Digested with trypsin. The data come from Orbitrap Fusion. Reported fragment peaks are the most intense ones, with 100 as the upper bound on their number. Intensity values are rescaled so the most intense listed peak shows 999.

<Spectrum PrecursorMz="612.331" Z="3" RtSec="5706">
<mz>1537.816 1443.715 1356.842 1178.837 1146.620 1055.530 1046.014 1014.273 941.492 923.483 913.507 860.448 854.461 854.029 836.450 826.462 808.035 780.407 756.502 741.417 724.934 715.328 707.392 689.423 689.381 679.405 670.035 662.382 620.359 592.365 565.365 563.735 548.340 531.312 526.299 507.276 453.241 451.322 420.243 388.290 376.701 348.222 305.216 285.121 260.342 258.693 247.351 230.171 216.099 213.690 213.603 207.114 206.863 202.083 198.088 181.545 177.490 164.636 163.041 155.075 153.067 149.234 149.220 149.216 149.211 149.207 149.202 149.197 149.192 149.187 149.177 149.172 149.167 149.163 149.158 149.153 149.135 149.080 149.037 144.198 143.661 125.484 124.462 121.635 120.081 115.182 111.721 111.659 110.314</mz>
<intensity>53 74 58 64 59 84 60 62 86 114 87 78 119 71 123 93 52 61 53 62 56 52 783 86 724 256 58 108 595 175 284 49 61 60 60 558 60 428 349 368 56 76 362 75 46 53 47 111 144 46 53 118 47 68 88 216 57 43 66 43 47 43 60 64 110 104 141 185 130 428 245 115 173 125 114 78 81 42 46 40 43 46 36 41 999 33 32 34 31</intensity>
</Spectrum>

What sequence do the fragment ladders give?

In neutral form, the 3+ precursor at m/z 612.331 has a mass of 1833.971 Da.

The y-ion series, read from the C-terminus, with a start of 19.018 (water plus a proton):
y1 451.322: +432.304 = K(+304.21)
y2 565.365: +114.043 = N
y3 679.405: +114.040 = N
Whole peptide (MH+) minus the last y ion: 1155.57 = unidentified residues

From a start of one proton (1.007), the b ions read from the N-terminal end:
b1 420.243: +419.236 = D with the terminal +304.21
b2 507.276: +87.033 = S
b3 620.359: +113.083 = L/I
b4 707.392: +87.033 = S
b5 854.461: +147.069 = F
b6 941.492: +87.031 = S
b7 1055.530: +114.038 = N

b 1055.530 plus y 679.405 differs from the neutral mass plus two protons by 101.05 = T

Peptide match (+304.21)-DSLSFSNTNNK(+304.21); calc. mass 1833.972 Da. The mass differences alone cannot distinguish L from I.

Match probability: 99%
Explained peaks: immonium F = 120.081, internal NT-H2O = 198.088, internal SN = 202.083, internal NT = 216.099, tag ion = 305.216, b1 = 420.243, y1 = 451.322, b2 = 507.276, y2-NH3 = 548.340, y2 = 565.365, a3 = 592.365, b3 = 620.359, y3-NH3 = 662.382, y3 = 679.405, b4-H2O = 689.381, b4 = 707.392, a5 = 826.462, b5-H2O = 836.450, b5 = 854.461, b6-H2O = 923.483, b6 = 941.492, b7 = 1055.530